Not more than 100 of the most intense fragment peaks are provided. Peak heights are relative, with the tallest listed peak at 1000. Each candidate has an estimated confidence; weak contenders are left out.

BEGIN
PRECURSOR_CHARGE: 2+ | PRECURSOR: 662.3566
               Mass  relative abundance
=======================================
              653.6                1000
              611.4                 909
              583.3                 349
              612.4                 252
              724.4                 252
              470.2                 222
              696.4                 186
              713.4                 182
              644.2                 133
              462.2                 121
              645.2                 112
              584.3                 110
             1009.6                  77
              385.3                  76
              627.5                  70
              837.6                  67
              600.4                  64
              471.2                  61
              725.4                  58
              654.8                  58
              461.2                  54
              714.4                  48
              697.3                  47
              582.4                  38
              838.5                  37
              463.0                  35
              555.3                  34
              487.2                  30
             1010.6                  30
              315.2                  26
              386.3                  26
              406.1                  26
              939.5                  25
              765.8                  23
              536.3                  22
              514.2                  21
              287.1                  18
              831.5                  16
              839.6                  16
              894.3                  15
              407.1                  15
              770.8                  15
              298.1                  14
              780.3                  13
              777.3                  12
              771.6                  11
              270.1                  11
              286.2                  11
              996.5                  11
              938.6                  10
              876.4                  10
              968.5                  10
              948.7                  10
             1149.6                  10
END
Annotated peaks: 385.3: y(3) | 514.2: y(4) | 611.4: y(5) | 724.4: y(6) | 837.6: y(7) | 1009.6: y(8) | 315.2: b(2) | 487.2: b(3) | 600.4: b(4) | 713.4: b(5) | 939.5: b(7) | 470.2: b(3)-NH3 | 582.4: b(4)-H2O | 583.3: b(4)-NH3 | 696.4: b(5)-NH3 | 653.6: parent-H2O 2+ | 386.3: y(3) iso1 | 471.2: b(3)-NH3 iso1 | 584.3: b(4)-NH3 iso1 | 612.4: y(5) iso1 | 697.3: b(5)-NH3 iso1 | 714.4: b(5) iso1 | 725.4: y(6) iso1 | 838.5: y(7) iso1 | 1010.6: y(8) iso1
Call: QWD(cam)LLPEPIR
Estimated confidence: 0.90
Mods: carbamidomethylation on D3 | Molecular formula: C61H94N16O17 | Matched intensity: 82% | Protein match: SWI/SNF chromatin-remodeling complex subunit SWI1 (SWI1, P09547) | Residues: 860-869 | Protein's organism: Saccharomyces cerevisiae | Measured neutral mass: 1322.699 Da | Residues the ladder does not order: Q1-W2, P8-R10

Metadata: Organism of origin: Saccharomyces cerevisiae. The sample: material: Snf2-GFP affinity purification; extract: GFP nanobody pull-down, in-gel trypsin digest. Peptides were generated by digestion with trypsin. Acquired on Orbitrap Fusion. Fragment tolerance: 0.5 m/z.